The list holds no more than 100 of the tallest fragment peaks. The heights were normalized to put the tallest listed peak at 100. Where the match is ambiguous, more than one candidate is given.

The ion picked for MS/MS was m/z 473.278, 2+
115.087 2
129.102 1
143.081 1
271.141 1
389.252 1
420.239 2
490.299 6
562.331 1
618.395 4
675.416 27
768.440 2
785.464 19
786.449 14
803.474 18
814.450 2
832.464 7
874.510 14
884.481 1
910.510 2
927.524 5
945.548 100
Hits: {"AAQGKTRTL": "99%"}
Elemental formula: C39H72N14O13
Theoretical neutral mass: 944.5403 Da
Matched intensity: 91%
Bonds covered: 7 of 8
Protein's organism: Homo sapiens
Measured neutral mass: 944.541 Da
Peak identities: y3 389.25, y4 490.30, y5 618.40, y6 675.42, y7 803.47, y8 874.51, b2 143.08, b3 271.14, b8 814.45, y7-H2O 785.46, y7-NH3 786.45, a2 115.09, precursor 945.55

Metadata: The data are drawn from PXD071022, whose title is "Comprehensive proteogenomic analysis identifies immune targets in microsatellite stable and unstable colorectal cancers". The origin of the sample is Homo sapiens. Recorded for this sample: material: primary tumor tissue (colon); clinical group: colorectal adenocarcinoma; extract: HLA class I peptides (W6/32 immunoprecipitation). Digestion enzyme: none used. Data were collected on Orbitrap Ascend.